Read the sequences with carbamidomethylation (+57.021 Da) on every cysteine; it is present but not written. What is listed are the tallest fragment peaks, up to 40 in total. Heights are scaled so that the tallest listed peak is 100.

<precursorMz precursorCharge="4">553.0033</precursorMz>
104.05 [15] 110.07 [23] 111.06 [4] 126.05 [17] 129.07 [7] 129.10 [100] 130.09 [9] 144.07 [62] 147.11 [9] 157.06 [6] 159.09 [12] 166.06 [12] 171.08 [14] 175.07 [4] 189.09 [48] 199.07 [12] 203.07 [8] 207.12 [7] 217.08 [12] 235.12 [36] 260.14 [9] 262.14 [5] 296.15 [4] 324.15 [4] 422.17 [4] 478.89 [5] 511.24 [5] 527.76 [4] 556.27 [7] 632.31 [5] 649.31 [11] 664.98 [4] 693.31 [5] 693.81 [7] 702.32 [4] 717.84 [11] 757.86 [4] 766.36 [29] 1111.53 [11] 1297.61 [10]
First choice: DTSDMKPHWGHERPLCDK (99%)
Mods: only the fixed ones | Chemical formula: C93H141N29O30S2 | Precursor mass error: +0.0 ppm | Bonds covered: 10 of 17 | Protein match: Histidine-rich glycoprotein (Hrg, Q9ESB3) | Organism: Mus musculus | Neutral mass: 2207.984 Da | Order taken from the database: D1-T2, S3-K6, H11-R13, P14-L15
Fragment matches: 104.05 imm. M | 110.07 imm. H | 129.10 y1-H2O+ | 130.09 y1-NH3+ | 147.11 y1+ | 159.09 imm. W | 175.07 SD-CO internal | 189.09 a2+ | 199.07 b2-H2O+ | 203.07 SD internal | 207.12 PH-CO internal | 217.08 b2+ | 235.12 PH internal | 260.14 MK internal | 262.14 y2+ | 296.15 HW-CO internal | 324.15 HW internal | 422.17 y3+ | 478.89 y11+++ | 511.24 y12+++ | 527.76 y8++ | 556.27 y9++ | 632.31 y5+ | 649.31 y10++ | 664.98 y16+++ | 717.84 y11++ | 757.86 y12-NH3++ | 766.36 y12++ | 1111.53 y9+ | 1297.61 y10+

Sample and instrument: Origin (species): Mus musculus. Citrated plasma diluted, heparin affinity chromatography, 2 M NaCl eluate adsorbed on StrataClean beads, on-bead trypsin digestion, yeast enolase spike; nanoLC C18 2 h gradient, Q Exactive top10 data-dependent acquisition, Top3 label-free quantification. Experimental condition: strain: CD1; material: plasma; extract: heparin-bound fraction; health: normal pancreas. Protein cleavage by trypsin. The experiment used Q Exactive as its mass spectrometer.